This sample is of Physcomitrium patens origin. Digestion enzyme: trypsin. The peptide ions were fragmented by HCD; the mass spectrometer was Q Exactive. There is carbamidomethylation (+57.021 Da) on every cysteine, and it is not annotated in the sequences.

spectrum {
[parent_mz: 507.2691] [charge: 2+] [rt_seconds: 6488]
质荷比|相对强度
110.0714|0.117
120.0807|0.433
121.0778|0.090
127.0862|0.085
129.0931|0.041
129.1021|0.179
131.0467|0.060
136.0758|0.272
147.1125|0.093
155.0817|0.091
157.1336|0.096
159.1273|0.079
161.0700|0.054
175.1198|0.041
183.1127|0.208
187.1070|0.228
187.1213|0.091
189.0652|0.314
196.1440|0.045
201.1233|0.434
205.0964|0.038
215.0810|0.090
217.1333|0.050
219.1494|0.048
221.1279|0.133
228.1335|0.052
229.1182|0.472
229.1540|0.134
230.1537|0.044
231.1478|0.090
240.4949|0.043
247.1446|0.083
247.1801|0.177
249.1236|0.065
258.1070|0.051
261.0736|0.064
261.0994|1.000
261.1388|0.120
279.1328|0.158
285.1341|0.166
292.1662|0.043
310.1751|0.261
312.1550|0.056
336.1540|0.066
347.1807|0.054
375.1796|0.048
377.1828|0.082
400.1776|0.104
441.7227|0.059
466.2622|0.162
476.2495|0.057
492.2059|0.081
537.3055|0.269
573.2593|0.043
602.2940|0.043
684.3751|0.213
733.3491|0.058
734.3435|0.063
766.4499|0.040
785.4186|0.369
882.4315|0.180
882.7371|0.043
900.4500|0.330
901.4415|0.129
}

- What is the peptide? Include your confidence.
  LDTFAGVYK - 99%

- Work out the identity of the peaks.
  immonium F at 120.08 | y1-H2O at 129.10 | immonium Y at 136.08 | y1 at 147.11 | a2 at 201.12 | int TF-CO at 221.13 | int AGV at 228.13 | b2 at 229.12 | int TF at 249.12 | y2-H2O at 292.17 | y2 at 310.18 | b3-H2O at 312.16 | int TFAG at 377.18 | y8-H2O²⁺ at 441.72 | y4 at 466.26 | y5 at 537.31 | y6 at 684.38 | y7 at 785.42 | y8-H2O at 882.43 | y8 at 900.45

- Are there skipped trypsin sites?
  No missed sites.

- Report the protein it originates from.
  40S ribosomal protein S7 (LOC112286089, A9SXW3), residues 168 to 176.

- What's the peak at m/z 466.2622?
  The signal at m/z 466.2622 is annotated y4: the last 4 residues (GVYK), charge 1+.